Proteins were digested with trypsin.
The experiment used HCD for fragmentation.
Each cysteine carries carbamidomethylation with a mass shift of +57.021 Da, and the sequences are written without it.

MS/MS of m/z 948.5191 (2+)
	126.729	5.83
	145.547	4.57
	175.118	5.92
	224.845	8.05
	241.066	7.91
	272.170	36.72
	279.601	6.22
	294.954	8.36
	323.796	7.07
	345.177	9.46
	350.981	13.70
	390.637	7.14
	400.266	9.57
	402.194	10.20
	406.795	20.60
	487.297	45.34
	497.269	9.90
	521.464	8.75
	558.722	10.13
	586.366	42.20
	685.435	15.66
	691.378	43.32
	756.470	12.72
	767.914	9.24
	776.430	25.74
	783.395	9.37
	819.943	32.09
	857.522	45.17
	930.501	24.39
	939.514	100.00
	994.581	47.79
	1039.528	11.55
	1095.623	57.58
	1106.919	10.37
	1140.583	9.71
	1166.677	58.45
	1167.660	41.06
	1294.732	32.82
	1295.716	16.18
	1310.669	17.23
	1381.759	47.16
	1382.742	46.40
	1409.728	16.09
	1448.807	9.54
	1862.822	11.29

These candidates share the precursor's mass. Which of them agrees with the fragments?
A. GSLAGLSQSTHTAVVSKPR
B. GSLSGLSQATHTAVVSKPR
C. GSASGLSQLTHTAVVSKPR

It's B: GSLSGLSQATHTAVVSKPR. Ion matches (b and y): 15 for A, 22 for B and 14 for C.

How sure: 0.99
Explained peaks:
- y1, 175.118
- y2, 272.170
- b4, 345.177
- y3, 400.266
- b5, 402.194
- y4, 487.297
- b6-H2O, 497.269
- y5, 586.366
- y6, 685.435
- y13 2+, 691.378
- y7, 756.470
- y15-NH3 2+, 767.914
- y15 2+, 776.430
- b9-H2O, 783.395
- y16 2+, 819.943
- y8, 857.522
- p-H2O 2+, 939.514
- y9, 994.581
- b11, 1039.528
- y10, 1095.623
- b12, 1140.583
- y11, 1166.677
- y12, 1294.732
- b14, 1310.669
- y13, 1381.759
- b15, 1409.728